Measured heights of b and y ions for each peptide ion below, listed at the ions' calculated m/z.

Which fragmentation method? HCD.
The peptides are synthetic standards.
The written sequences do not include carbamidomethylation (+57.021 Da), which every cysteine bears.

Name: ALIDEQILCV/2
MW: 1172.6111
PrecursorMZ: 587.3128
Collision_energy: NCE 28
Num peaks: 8
118.086 18 y1
185.128 15 b2
278.117 100 y2
391.201 11 y3
413.239 10 b4
670.341 52 b6
783.425 56 b7
896.509 20 b8

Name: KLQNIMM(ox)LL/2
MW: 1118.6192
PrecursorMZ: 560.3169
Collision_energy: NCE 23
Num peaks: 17
132.102 18 y1
242.186 3 b2
245.186 37 y2
364.710 14 b6++
370.245 8 b3
392.221 16 y3
438.228 95 b7++
484.288 2 b4
494.770 23 b8++
523.262 21 y4
597.372 29 b5
636.346 1 y5
728.412 36 b6
750.389 6 y6
875.448 100 b7
878.447 3 y7
988.532 46 b8

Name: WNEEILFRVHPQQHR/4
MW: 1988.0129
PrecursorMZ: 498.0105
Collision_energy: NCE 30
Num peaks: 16
175.119 18 y1
333.178 100 y5++
439.914 3 y10+++
440.236 22 y3
442.231 4 b10+++
477.609 19 y11+++
520.623 15 y12+++
563.638 25 y13+++
568.295 14 y4
594.314 5 b9++
601.652 44 y14+++
602.826 17 y9++
659.368 41 y10++
665.348 28 y5
715.910 34 y11++
780.431 35 y12++

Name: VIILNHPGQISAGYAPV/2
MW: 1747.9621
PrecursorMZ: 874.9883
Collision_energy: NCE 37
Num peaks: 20
118.086 1 y1
213.160 14 b2
215.139 100 y2
286.176 6 y3
326.244 7 b3
439.328 2 b4
486.785 1 b9++
506.261 1 y5
553.371 2 b5
690.430 10 b6
732.404 1 b14++
787.482 1 b7
844.504 1 b8
972.562 6 b9
1085.647 3 b10
1172.679 1 b11
1243.716 1 b12
1300.737 6 b13
1463.801 3 b14
1534.838 2 b15

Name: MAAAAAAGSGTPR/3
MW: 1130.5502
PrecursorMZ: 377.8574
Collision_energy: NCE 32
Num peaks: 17
136.589 7 y2++
175.119 86 y1
203.085 77 b2
272.172 71 y2
274.122 79 b3
323.169 28 y7++
345.159 75 b4
373.219 8 y3
394.206 30 y9++
416.196 100 b5
430.241 40 y4
487.233 72 b6
517.273 31 y5
558.270 13 b7
574.294 66 y6
645.331 22 y7
716.369 10 y8

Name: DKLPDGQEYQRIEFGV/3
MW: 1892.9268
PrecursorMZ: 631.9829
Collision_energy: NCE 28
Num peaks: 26
118.086 46 y1
175.108 79 y2
244.129 28 b2
322.176 41 y3
357.213 45 b3
377.690 4 b7++
442.211 9 b8++
451.219 3 y4
454.266 3 b4
506.267 2 y8++
564.303 2 y5
569.293 9 b5
626.314 5 b6
665.823 21 b11++
720.404 16 y6
722.365 17 b12++
754.373 14 b7
769.368 14 y13++
786.886 100 b13++
825.910 7 y14++
848.462 29 y7
860.420 52 b14++
883.416 17 b8
888.931 62 b15++
1011.526 18 y8
1140.568 11 y9